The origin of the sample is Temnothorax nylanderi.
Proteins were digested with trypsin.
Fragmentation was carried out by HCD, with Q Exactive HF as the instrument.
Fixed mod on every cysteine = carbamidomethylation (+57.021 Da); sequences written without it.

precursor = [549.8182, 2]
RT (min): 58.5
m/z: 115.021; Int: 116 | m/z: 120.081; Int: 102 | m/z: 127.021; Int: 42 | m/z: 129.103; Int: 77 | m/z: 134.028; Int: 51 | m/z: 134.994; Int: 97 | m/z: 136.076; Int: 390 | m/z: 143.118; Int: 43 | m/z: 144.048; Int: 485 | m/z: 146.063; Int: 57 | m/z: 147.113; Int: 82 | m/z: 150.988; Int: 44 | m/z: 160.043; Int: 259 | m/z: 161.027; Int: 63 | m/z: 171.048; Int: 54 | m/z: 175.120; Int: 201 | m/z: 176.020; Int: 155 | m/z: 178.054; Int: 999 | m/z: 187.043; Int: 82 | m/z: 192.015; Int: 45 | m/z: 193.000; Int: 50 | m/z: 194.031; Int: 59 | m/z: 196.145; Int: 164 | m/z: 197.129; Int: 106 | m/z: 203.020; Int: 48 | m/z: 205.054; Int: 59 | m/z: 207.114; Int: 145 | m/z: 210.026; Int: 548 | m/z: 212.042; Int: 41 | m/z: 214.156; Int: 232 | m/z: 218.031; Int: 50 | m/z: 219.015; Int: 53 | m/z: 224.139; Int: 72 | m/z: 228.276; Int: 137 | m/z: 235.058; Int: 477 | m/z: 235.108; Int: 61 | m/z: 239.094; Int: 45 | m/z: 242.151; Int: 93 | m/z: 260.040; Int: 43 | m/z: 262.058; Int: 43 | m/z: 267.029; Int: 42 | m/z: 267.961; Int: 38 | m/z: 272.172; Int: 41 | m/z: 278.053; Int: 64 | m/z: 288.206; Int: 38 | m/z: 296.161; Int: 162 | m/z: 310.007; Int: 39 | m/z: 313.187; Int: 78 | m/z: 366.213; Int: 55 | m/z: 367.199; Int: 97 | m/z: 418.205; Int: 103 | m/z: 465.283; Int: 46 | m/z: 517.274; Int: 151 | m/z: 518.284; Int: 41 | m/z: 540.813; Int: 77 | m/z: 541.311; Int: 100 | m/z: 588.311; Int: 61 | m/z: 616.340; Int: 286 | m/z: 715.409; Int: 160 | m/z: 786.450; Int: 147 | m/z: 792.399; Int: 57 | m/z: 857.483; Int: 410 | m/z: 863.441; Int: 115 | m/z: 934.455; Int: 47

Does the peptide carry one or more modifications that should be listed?
No modification to report.

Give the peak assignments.
y9 = 857.483 | y6 = 616.340 | a2 = 214.156 | y1 = 175.120 | b3-NH3 = 296.161 | y7 = 715.409 | y5 = 517.274 | y8 = 786.450 | y4 = 418.205 | prec-NH3++ = 541.311 | b4-NH3 = 367.199 | b2 = 242.151 | b3 = 313.187 | prec-H2O++ = 540.813 | b2-H2O = 224.139 | b4-H2O = 366.213 | b5-H2O = 465.283

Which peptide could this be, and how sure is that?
{"QLAAVVVGADR": "confident, 99%"}

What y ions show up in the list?
y1, y4, y5, y6, y7, y8 and y9.

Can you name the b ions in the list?
b2 and b3.

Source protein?
Methylthioribose-1-phosphate isomerase (LOC112457839, A0A6J1Q5F0, Temnothorax curvispinosus), residues 244 to 254 (not unique: other genes encoding it, 1).